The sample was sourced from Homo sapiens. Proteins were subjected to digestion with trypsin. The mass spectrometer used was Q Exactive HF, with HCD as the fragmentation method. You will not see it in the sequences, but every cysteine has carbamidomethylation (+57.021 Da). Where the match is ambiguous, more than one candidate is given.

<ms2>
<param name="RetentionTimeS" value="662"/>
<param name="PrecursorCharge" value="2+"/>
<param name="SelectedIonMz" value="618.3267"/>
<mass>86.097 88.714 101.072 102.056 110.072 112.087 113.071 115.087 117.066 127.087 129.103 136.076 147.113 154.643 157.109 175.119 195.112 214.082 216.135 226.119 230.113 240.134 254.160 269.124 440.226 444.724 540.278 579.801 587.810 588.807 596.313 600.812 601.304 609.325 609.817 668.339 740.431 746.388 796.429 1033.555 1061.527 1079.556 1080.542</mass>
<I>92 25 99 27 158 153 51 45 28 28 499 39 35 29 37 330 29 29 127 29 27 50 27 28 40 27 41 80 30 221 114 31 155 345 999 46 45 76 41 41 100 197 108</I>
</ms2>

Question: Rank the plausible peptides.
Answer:
- RPGEKTYTQR (0.98)

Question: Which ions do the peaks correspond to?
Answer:
609.817	parent-NH3++
609.325	parent-H2O++
175.119	y1
1079.556	y9
112.087	imm(R-NH3)
1061.527	b9
101.072	imm(Q)
668.339	y5
796.429	y6
540.278	y9++
440.226	b4
136.076	imm(Y)
157.109	y1-H2O
102.056	imm(E)
254.160	b2
230.113	internal TQ